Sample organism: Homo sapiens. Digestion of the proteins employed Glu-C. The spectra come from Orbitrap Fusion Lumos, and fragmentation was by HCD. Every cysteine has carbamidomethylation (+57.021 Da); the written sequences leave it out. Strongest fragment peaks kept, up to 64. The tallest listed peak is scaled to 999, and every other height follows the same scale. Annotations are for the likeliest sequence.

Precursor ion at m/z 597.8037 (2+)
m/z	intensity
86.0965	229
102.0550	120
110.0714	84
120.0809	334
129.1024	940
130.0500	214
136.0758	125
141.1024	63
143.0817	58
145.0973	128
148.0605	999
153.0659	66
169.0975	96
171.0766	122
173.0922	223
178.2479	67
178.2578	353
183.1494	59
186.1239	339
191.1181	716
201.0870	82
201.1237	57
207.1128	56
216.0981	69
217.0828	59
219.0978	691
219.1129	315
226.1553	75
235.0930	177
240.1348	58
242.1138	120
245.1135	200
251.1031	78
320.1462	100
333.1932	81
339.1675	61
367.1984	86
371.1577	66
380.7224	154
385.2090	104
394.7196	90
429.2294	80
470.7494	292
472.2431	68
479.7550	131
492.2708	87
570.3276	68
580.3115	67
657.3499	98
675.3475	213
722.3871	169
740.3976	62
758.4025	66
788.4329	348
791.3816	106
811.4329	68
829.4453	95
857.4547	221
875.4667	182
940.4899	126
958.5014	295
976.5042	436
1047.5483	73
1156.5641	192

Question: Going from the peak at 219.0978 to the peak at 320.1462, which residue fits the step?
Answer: The step is 101.0484; threonine (T) has residue mass 101.0477 and matches it.

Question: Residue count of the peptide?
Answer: The peptide has 12 residues.

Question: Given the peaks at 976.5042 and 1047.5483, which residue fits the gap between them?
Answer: Here the gap is 71.0441, a match for alanine (A) with its residue mass of 71.0371.

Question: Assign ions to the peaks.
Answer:
- y1, 148.06
- y2, 219.10
- y3, 320.15
- y8, 791.38
- b2, 219.11
- b7, 675.35
- b8, 788.43
- b8^2, 394.72
- b9, 875.47
- b10, 976.50
- b11, 1047.55
- y1-18, 130.05
- y2-18, 201.09
- b9-18, 857.45
- b9-18^2, 429.23
- b10-18, 958.50
- b10-18^2, 479.76
- a2, 191.12
- internal-TA-28, 145.10
- internal-TA, 173.09
- internal-GK, 186.12
- internal-SL, 201.12
- internal-KP, 226.16
- internal-FGK, 333.19
- internal-PSSL, 385.21
- internal-PSSLS, 472.24
- imm. L/I, 86.10
- imm. E, 102.06
- imm. F, 120.08

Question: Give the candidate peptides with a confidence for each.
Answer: AFGKPSSLSTAE (confidence 0.99)

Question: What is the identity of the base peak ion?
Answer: You are looking at y1 at m/z 148.0605, which corresponds to the last residue (E), charge 1+.

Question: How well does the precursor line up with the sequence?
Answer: m/z (calc) = 597.8037; error = 0.0 ppm.

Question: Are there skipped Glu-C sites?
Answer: No.